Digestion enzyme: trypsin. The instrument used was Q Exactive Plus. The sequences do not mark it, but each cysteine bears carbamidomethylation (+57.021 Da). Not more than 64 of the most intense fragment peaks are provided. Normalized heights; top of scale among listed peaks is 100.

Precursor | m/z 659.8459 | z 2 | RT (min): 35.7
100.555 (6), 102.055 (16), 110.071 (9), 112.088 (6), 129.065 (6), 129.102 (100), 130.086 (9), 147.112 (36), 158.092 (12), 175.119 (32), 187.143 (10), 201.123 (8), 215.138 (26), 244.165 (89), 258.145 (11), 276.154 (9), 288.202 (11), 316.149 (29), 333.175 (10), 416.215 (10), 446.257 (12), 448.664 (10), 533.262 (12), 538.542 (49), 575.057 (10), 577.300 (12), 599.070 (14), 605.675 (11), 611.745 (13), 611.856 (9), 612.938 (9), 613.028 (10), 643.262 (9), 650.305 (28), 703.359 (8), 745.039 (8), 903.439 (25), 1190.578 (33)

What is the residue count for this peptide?
Residues: 13.

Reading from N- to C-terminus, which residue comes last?
Residue: lysine (K).

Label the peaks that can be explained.
102.06	imm E
129.10	y1-H2O
130.09	y1-NH3
147.11	y1
258.15	y2-H2O
276.15	y2
703.36	y7
903.44	y9
1190.58	y12

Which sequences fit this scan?
KSTVEAGIAGEEK
Chance of being right: 0.99

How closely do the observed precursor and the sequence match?
Compared with the calculated m/z (659.8461), the error amounts to -0.3 ppm.